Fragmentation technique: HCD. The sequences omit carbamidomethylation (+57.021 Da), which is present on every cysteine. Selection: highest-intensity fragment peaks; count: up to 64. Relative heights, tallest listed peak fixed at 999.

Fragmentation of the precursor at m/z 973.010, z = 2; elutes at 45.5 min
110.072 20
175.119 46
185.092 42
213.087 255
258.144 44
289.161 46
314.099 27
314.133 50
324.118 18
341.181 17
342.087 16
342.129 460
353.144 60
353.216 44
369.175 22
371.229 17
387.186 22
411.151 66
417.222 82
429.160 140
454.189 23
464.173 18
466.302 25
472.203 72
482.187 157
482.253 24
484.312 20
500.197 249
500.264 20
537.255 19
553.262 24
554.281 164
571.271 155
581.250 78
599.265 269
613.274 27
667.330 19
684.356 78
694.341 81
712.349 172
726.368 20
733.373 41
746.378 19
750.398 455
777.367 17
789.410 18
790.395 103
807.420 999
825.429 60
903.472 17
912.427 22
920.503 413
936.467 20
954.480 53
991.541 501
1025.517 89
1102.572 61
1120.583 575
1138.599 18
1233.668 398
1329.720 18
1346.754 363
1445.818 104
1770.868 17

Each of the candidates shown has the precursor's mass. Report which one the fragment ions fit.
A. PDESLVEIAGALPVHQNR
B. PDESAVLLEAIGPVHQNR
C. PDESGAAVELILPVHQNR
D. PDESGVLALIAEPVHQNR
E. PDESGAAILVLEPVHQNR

B = PDESAVLLEAIGPVHQNR.

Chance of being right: 99%
Fragment annotation:
110.07	Imm-H
175.12	y1
185.09	a2
213.09	b2
258.14	internal SAV
289.16	y2
314.13	a3
324.12	b3-18
342.13	b3
371.23	internal SAVL
387.19	internal ESAV
411.15	b4-18
417.22	y3
429.16	b4
472.20	a5
482.19	b5-18
500.20	b5
537.26	y4-17
554.28	y4
571.27	a6
581.25	b6-18
599.27	b6
684.36	a7
694.34	b7-18
712.35	b7
733.37	y6-17
750.40	y6
790.40	y7-17
807.42	y7
825.43	b8
903.47	y8-17
920.50	y8
936.47	b9-18
954.48	b9
991.54	y9
1025.52	b10
1102.57	y10-18
1120.58	y10
1138.60	b11
1233.67	y11
1329.72	y12-17
1346.75	y12
1445.82	y13